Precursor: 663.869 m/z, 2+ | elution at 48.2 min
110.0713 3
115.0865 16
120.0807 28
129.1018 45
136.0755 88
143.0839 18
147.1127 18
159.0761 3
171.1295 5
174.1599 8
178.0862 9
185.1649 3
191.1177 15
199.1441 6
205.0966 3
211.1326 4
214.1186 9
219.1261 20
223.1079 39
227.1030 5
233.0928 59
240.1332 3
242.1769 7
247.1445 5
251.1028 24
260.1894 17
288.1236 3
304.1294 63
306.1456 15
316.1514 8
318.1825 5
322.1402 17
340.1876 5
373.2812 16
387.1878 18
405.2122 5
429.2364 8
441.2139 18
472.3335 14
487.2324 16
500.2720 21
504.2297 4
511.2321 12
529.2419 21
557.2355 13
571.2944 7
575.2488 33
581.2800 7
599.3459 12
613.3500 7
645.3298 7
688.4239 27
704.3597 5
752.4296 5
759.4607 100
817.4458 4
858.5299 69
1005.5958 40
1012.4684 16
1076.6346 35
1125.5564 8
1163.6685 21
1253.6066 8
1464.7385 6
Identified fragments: y1 (147.1127), y3 (373.2812), y6 (688.4239), y7 (759.4607), y8 (858.5299), y9 (1005.5958), y10 (1076.6346), y11 (1163.6685), b2 (251.1028), b3 (322.1402), y1-H2O (129.1018), b2-H2O (233.0928), b3-H2O (304.1294), a2 (223.1079), internal-SA (159.0761), internal-FV (247.1445), internal-SAF (306.1456), internal-SEV (316.1514), internal-AFV (318.1825), internal-VASE (387.1878), internal-SAFV (405.2122), internal-SEVL (429.2364), F immonium (120.0807), Y immonium (136.0755)
ID: YSAFVASEVLIK
Confidence in the match: confident
Monoisotopic mass: 1325.7231 Da
Explained intensity: 65%
Bonds covered: 8 of 11
Measured neutral mass: 1325.723 Da
Order not fixed by the main ion series: S7-V9

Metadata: The digest was prepared with trypsin.